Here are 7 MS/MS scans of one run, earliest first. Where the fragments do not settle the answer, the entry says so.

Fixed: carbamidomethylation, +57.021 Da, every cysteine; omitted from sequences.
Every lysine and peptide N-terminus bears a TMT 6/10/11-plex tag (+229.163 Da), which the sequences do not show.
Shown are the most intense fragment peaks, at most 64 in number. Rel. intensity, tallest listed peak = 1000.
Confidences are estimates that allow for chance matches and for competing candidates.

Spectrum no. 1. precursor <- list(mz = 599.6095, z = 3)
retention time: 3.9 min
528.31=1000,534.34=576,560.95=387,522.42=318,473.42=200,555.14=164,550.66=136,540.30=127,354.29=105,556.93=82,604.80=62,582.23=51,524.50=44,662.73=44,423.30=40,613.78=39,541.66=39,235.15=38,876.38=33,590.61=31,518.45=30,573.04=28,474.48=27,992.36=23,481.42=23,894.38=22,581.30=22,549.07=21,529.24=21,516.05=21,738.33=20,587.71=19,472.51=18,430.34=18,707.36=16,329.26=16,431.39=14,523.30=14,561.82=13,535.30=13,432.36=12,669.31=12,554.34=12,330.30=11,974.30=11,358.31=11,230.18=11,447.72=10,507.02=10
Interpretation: QSHSS(+79.97)SS(+79.97)PHPK, 0.65 / QSHSS(+79.97)S(+79.97)SPHPK, 0.10 / QSHS(+79.97)SSS(+79.97)PHPK, 0.05 / QSHSSS(+79.97)S(+79.97)PHPK, 0.05
Protein match: Serine/arginine repetitive matrix protein 2 (SRRM2, Q9UQ35)
Peak labels for the leading candidate:
528.31=1000 "?",534.34=576 "?",560.95=387 "?",522.42=318 "?",473.42=200 "y2",555.14=164 "?",550.66=136 "?",540.30=127 "?",354.29=105 "y4++",556.93=82 "?",604.80=62 "?",582.23=51 "b3",524.50=44 "?",662.73=44 "?",423.30=40 "?",613.78=39 "b9-H3PO4++",541.66=39 "?",235.15=38 "?",876.38=33 "?",590.61=31 "?",518.45=30 "?",573.04=28 "?",474.48=27 "y2 M+1",992.36=23 "b7-H3PO4",481.42=23 "y6++",894.38=22 "?",581.30=22 "?",549.07=21 "?",529.24=21 "?",516.05=21 "y7-H3PO4++",738.33=20 "b5-H3PO4",587.71=19 "?",472.51=18 "?",430.34=18 "?",707.36=16 "?",329.26=16 "?",431.39=14 "?",523.30=14 "?",561.82=13 "?",535.30=13 "?",432.36=12 "?",669.31=12 "?",554.34=12 "?",330.30=11 "?",974.30=11 "?",358.31=11 "?",230.18=11 "?",447.72=10 "?",507.02=10 "?"

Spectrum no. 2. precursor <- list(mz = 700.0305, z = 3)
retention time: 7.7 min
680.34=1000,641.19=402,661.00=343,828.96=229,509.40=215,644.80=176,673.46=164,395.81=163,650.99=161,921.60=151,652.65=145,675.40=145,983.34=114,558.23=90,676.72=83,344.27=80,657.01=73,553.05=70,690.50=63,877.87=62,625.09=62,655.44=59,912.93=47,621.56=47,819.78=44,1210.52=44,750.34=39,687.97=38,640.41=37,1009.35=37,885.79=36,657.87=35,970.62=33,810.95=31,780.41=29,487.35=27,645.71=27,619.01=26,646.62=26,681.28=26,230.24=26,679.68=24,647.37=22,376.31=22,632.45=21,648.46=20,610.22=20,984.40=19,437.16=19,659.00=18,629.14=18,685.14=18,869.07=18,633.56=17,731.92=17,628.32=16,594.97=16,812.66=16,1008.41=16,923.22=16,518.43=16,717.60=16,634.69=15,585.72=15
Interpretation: NPPENSDSGT(+79.97)GKK, 0.60 / NPPENSDS(+79.97)GTGKK, 0.40
Protein match: Eukaryotic translation initiation factor 5 (EIF5, P55010)
Peak labels for the leading candidate:
680.34=1000 "?",641.19=402 "?",661.00=343 "?",828.96=229 "y12-H3PO4++",509.40=215 "y6-H3PO4++",644.80=176 "?",673.46=164 "?",395.81=163 "y3++",650.99=161 "?",921.60=151 "?",652.65=145 "?",675.40=145 "?",983.34=114 "b7",558.23=90 "y6++",676.72=83 "?",344.27=80 "b1",657.01=73 "?",553.05=70 "?",690.50=63 "?",877.87=62 "y12++",625.09=62 "?",655.44=59 "?",912.93=47 "?",621.56=47 "?",819.78=44 "?",1210.52=44 "b10-H3PO4",750.34=39 "?",687.97=38 "?",640.41=37 "?",1009.35=37 "?",885.79=36 "?",657.87=35 "?",970.62=33 "?",810.95=31 "?",780.41=29 "y11-H3PO4++",487.35=27 "?",645.71=27 "?",619.01=26 "?",646.62=26 "?",681.28=26 "?",230.24=26 "?",679.68=24 "?",647.37=22 "?",376.31=22 "y1",632.45=21 "?",648.46=20 "?",610.22=20 "?",984.40=19 "b7 M+1",437.16=19 "?",659.00=18 "?",629.14=18 "?",685.14=18 "?",869.07=18 "?",633.56=17 "?",731.92=17 "?",628.32=16 "?",594.97=16 "?",812.66=16 "?",1008.41=16 "?",923.22=16 "?",518.43=16 "?",717.60=16 "?",634.69=15 "?",585.72=15 "?"

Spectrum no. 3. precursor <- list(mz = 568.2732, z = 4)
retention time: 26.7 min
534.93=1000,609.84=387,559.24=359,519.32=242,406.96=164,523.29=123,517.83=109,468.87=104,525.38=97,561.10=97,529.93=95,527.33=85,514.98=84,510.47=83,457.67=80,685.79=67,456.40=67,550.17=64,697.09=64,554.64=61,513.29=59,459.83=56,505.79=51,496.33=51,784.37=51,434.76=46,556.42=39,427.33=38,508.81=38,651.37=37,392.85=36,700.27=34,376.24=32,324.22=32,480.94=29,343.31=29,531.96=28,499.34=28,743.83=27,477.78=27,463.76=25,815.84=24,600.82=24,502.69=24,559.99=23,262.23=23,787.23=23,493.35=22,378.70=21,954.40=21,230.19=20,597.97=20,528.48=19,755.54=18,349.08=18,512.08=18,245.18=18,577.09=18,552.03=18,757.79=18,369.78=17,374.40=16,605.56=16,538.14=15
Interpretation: IISPGSST(+79.97)PSSTRS(+79.97)PPPGR, 0.80 / IISPGSS(+79.97)TPSSTRS(+79.97)PPPGR, 0.15
Protein match: Regulation of nuclear pre-mRNA domain-containing protein 2 (RPRD2, Q5VT52)
Peak labels for the leading candidate:
534.93=1000 "?",609.84=387 "y11++",559.24=359 "?",519.32=242 "y14-H2O+++",406.96=164 "y11+++",523.29=123 "y5",517.83=109 "y9++",468.87=104 "y9-H3PO4++",525.38=97 "b3-H2O or y14+++",561.10=97 "y10++ or y11-H3PO4++",529.93=95 "?",527.33=85 "?",514.98=84 "?",510.47=83 "?",457.67=80 "?",685.79=67 "?",456.40=67 "b2",550.17=64 "?",697.09=64 "?",554.64=61 "?",513.29=59 "?",459.83=56 "?",505.79=51 "?",496.33=51 "?",784.37=51 "b6",434.76=46 "?",556.42=39 "?",427.33=38 "?",508.81=38 "?",651.37=37 "y12-H3PO4++",392.85=36 "?",700.27=34 "y12++",376.24=32 "?",324.22=32 "?",480.94=29 "?",343.31=29 "b1",531.96=28 "?",499.34=28 "?",743.83=27 "y13++",477.78=27 "?",463.76=25 "?",815.84=24 "?",600.82=24 "?",502.69=24 "?",559.99=23 "?",262.23=23 "?",787.23=23 "y14++",493.35=22 "?",378.70=21 "?",954.40=21 "?",230.19=20 "?",597.97=20 "?",528.48=19 "?",755.54=18 "?",349.08=18 "?",512.08=18 "?",245.18=18 "?",577.09=18 "?",552.03=18 "?",757.79=18 "?",369.78=17 "?",374.40=16 "?",605.56=16 "?",538.14=15 "?"

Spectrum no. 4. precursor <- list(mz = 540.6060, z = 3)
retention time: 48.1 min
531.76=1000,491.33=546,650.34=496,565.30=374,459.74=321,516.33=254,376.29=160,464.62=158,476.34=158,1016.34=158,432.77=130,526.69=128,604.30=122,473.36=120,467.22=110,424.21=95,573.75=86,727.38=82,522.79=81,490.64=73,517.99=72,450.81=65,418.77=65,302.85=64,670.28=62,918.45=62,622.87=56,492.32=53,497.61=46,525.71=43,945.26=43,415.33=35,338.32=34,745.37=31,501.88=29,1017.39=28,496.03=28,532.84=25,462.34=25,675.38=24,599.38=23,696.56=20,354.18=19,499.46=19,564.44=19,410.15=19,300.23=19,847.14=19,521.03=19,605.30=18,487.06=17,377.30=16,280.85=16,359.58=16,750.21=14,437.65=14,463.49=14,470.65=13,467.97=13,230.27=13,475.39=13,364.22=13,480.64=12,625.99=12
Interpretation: FNGS(+79.97)TEALDK, 0.85 / FNGST(+79.97)EALDK, 0.10
Modified residues: phosphorylation on S4
Formula: C62[13C]8H113N14[15N]2O25P
Precursor error: -2.9 ppm
Protein match: Neurabin-2 (PPP1R9B, Q96SB3)
Order not fixed by the main ion series: F1-E6, L8-D9
Peak labels for the leading candidate:
531.76=1000 "?",491.33=546 "y2 or b2",650.34=496 "?",565.30=374 "y8++ or b8++",459.74=321 "b7-H3PO4++",516.33=254 "b8-H3PO4++ or y8-H3PO4++",376.29=160 "y1",464.62=158 "?",476.34=158 "?",1016.34=158 "b7",432.77=130 "?",526.69=128 "?",604.30=122 "y3",473.36=120 "?",467.22=110 "?",424.21=95 "b6-H3PO4++",573.75=86 "b9-H3PO4++",727.38=82 "?",522.79=81 "?",490.64=73 "?",517.99=72 "?",450.81=65 "?",418.77=65 "?",302.85=64 "y3++",670.28=62 "?",918.45=62 "b7-H3PO4",622.87=56 "?",492.32=53 "?",497.61=46 "?",525.71=43 "?",945.26=43 "b6",415.33=35 "?",338.32=34 "y4++",745.37=31 "?",501.88=29 "?",1017.39=28 "b7 M+1",496.03=28 "?",532.84=25 "?",462.34=25 "?",675.38=24 "y4",599.38=23 "?",696.56=20 "?",354.18=19 "?",499.46=19 "?",564.44=19 "?",410.15=19 "?",300.23=19 "?",847.14=19 "?",521.03=19 "?",605.30=18 "y3 M+1",487.06=17 "?",377.30=16 "?",280.85=16 "?",359.58=16 "?",750.21=14 "?",437.65=14 "?",463.49=14 "?",470.65=13 "?",467.97=13 "?",230.27=13 "?",475.39=13 "?",364.22=13 "?",480.64=12 "?",625.99=12 "?"

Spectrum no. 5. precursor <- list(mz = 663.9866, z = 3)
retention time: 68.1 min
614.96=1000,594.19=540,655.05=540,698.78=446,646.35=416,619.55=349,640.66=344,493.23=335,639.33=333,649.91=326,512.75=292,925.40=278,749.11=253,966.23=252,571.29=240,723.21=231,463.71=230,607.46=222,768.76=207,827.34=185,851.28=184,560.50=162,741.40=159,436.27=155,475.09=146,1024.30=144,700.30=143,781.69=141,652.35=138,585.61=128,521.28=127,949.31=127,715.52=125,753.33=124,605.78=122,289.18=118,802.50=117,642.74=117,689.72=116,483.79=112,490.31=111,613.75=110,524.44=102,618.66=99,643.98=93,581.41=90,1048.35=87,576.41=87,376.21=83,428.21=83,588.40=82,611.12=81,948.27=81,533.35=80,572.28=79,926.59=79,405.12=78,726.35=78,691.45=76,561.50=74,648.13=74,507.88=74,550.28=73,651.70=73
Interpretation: LIS(+79.97)SSQVDQETGFNR, 0.40 / LISS(+79.97)SQVDQETGFNR, 0.40 / LISSS(+79.97)QVDQETGFNR, 0.15
Protein match: E3 ubiquitin-protein ligase Praja-2 (PJA2, O43164)
Peak labels for the leading candidate:
614.96=1000 "?",594.19=540 "y5",655.05=540 "?",698.78=446 "b10++",646.35=416 "?",619.55=349 "?",640.66=344 "y11++",493.23=335 "y4",639.33=333 "?",649.91=326 "b10-H3PO4++",512.75=292 "b7++",925.40=278 "b6",749.11=253 "?",966.23=252 "y8",571.29=240 "?",723.21=231 "y6",463.71=230 "b7-H3PO4++",607.46=222 "?",768.76=207 "b12-H2O++",827.34=185 "b6-H3PO4",851.28=184 "y7",560.50=162 "?",741.40=159 "?",436.27=155 "y3",475.09=146 "?",1024.30=144 "?",700.30=143 "b11-H3PO4++",781.69=141 "?",652.35=138 "?",585.61=128 "?",521.28=127 "b8-H3PO4++",949.31=127 "y8-NH3",715.52=125 "?",753.33=124 "?",605.78=122 "?",289.18=118 "y2",802.50=117 "b13-H3PO4++",642.74=117 "?",689.72=116 "b10-H2O++",483.79=112 "y8++",490.31=111 "?",613.75=110 "?",524.44=102 "?",618.66=99 "?",643.98=93 "?",581.41=90 "?",1048.35=87 "y9-NH3",576.41=87 "?",376.21=83 "?",428.21=83 "a2",588.40=82 "?",611.12=81 "?",948.27=81 "?",533.35=80 "y9++",572.28=79 "?",926.59=79 "?",405.12=78 "?",726.35=78 "?",691.45=76 "?",561.50=74 "?",648.13=74 "?",507.88=74 "?",550.28=73 "?",651.70=73 "?"

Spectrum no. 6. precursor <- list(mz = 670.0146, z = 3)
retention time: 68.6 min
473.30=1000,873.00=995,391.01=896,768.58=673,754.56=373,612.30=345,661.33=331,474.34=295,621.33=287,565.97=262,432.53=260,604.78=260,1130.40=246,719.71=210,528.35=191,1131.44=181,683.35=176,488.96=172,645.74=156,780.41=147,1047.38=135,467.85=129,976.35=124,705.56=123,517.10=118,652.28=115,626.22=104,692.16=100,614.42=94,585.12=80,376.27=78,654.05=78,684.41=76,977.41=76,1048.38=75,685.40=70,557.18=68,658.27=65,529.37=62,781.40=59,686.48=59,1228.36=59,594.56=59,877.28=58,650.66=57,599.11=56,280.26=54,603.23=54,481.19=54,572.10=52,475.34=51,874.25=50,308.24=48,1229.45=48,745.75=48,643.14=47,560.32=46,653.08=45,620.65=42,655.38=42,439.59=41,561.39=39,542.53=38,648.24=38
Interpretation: SQT(+79.97)PPGVAT(+79.97)PPIPK, 0.65 / S(+79.97)QTPPGVAT(+79.97)PPIPK, 0.35
Protein match: Mediator of RNA polymerase II transcription subunit 1 (MED1, Q15648)
Peak labels for the leading candidate:
473.30=1000 "y2",873.00=995 "?",391.01=896 "y5++",768.58=673 "b12++",754.56=373 "?",612.30=345 "?",661.33=331 "?",474.34=295 "y2 M+1",621.33=287 "?",565.97=262 "b9-H3PO4++ or y8++",432.53=260 "?",604.78=260 "?",1130.40=246 "b9-H3PO4",719.71=210 "b12-H3PO4++",528.35=191 "?",1131.44=181 "?",683.35=176 "y4",488.96=172 "b7++",645.74=156 "?",780.41=147 "y5",1047.38=135 "b8",467.85=129 "y7-H3PO4++",976.35=124 "b7",705.56=123 "?",517.10=118 "y7++ or y8-H3PO4++",652.28=115 "?",626.22=104 "b3",692.16=100 "y11++",614.42=94 "b10-H3PO4++",585.12=80 "?",376.27=78 "y1",654.05=78 "?",684.41=76 "y4 M+1",977.41=76 "b7 M+1",1048.38=75 "b8 M+1",685.40=70 "?",557.18=68 "y8-H2O++",658.27=65 "?",529.37=62 "?",781.40=59 "y5 M+1",686.48=59 "?",1228.36=59 "b9",594.56=59 "?",877.28=58 "b6",650.66=57 "?",599.11=56 "?",280.26=54 "?",603.23=54 "?",481.19=54 "y6++",572.10=52 "?",475.34=51 "?",874.25=50 "?",308.24=48 "?",1229.45=48 "b9 M+1",745.75=48 "?",643.14=47 "?",560.32=46 "?",653.08=45 "?",620.65=42 "?",655.38=42 "?",439.59=41 "?",561.39=39 "?",542.53=38 "?",648.24=38 "?"

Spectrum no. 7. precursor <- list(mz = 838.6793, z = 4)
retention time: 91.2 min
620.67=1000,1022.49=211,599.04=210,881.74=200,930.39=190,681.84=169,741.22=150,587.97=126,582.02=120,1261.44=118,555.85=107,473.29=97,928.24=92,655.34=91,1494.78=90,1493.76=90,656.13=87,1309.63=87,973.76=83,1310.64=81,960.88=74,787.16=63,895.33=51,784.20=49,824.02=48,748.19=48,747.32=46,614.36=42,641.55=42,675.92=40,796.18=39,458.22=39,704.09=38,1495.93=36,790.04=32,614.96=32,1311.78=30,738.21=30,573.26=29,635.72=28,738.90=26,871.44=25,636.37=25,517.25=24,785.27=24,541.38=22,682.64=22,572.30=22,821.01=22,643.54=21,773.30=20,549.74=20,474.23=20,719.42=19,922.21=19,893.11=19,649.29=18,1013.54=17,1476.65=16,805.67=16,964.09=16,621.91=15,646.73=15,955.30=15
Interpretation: EVHDELEDLPSPPPPLSPPPTTS(+79.97)PHK, 0.65 / EVHDELEDLPSPPPPLS(+79.97)PPPTTSPHK, 0.10 / EVHDELEDLPSPPPPLSPPPTT(+79.97)SPHK, 0.05
Protein match: Gephyrin (GPHN, Q9NQX3)
Peak labels for the leading candidate:
620.67=1000 "y15+++",1022.49=211 "y17++",599.04=210 "b8++",881.74=200 "y14++ or y22+++",930.39=190 "y15++",681.84=169 "y17+++",741.22=150 "?",587.97=126 "?",582.02=120 "?",1261.44=118 "?",555.85=107 "y13+++",473.29=97 "?",928.24=92 "?",655.34=91 "b9++",1494.78=90 "b11 M+1",1493.76=90 "b11",656.13=87 "?",1309.63=87 "b9",973.76=83 "y16++",1310.64=81 "b9 M+1",960.88=74 "?",787.16=63 "?",895.33=51 "?",784.20=49 "?",824.02=48 "y13-H2O++",748.19=48 "?",747.32=46 "?",614.36=42 "?",641.55=42 "?",675.92=40 "?",796.18=39 "b12++",458.22=39 "b2",704.09=38 "b10++",1495.93=36 "?",790.04=32 "?",614.96=32 "?",1311.78=30 "?",738.21=30 "?",573.26=29 "?",635.72=28 "?",738.90=26 "?",871.44=25 "?",636.37=25 "?",517.25=24 "?",785.27=24 "?",541.38=22 "b7++",682.64=22 "?",572.30=22 "?",821.01=22 "?",643.54=21 "?",773.30=20 "?",549.74=20 "?",474.23=20 "?",719.42=19 "?",922.21=19 "?",893.11=19 "?",649.29=18 "?",1013.54=17 "?",1476.65=16 "?",805.67=16 "?",964.09=16 "?",621.91=15 "?",646.73=15 "?",955.30=15 "?"

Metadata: Source species: Homo sapiens. Sample details: strain: HEK293T; material: cells; extract: phosphopeptide enrichment (Fe-NTA); fraction: 5. The proteins were cleaved with trypsin. Instrument used: Orbitrap Fusion Lumos. Fragmentation used: CID. Fragments were measured at unit resolution, so match them within 0.5 m/z.